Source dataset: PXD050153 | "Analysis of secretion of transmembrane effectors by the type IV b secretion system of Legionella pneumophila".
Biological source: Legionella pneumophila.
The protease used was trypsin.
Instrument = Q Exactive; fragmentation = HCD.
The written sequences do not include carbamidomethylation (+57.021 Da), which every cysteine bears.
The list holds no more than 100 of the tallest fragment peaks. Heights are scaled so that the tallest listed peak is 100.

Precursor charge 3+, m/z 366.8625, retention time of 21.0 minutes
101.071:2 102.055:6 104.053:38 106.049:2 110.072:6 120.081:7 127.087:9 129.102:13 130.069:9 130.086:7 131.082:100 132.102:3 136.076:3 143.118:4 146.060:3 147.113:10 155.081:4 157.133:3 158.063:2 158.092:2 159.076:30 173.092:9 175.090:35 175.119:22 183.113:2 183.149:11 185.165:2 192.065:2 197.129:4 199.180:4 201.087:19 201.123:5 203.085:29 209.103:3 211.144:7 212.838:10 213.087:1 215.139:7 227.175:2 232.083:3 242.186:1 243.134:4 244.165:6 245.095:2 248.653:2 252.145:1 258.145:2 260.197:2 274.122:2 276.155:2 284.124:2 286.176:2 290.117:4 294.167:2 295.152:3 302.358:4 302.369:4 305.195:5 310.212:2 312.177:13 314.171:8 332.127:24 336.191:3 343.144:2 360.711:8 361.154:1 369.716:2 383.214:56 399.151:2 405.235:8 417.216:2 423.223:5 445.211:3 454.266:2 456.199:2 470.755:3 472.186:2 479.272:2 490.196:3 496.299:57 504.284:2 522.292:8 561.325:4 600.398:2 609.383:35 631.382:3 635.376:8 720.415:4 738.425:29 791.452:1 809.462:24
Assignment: SAMAEIIAHR
Certainty: confident, 99%
PTMs: none
Elemental formula: C46H79N15O14S
Error: +0.5 ppm
Bonds covered: 8 of 9
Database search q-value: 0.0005
Fragment ions: Imm-E 102.06 | Imm-M 104.05 | Imm-H 110.07 | a2 131.08 | y1-17 158.09 | b2 159.08 | internal-AE-28 173.09 | internal-AM-28 175.09 | y1 175.12 | internal-II-28 199.18 | internal-AE 201.09 | internal-AM 203.09 | internal-AH 209.10 | internal-EI-28 215.14 | internal-II 227.18 | internal-EI 243.13 | y4(2+) 248.65 | internal-AMA 274.12 | b3 290.12 | y2-18 294.17 | y2-17 295.15 | y5(2+) 305.20 | y2 312.18 | y8(3+) 314.17 | internal-MAE 332.13 | b4-18 343.14 | y6-18(2+) 360.71 | b4 361.15 | y6(2+) 369.72 | y3 383.21 | y7(2+) 405.24 | internal-MAEI 445.21 | y8(2+) 470.76 | b5-18 472.19 | y4-17 479.27 | b5 490.20 | y4 496.30 | y5 609.38 | y6-18 720.42 | y6 738.43 | y7-18 791.45 | y7 809.46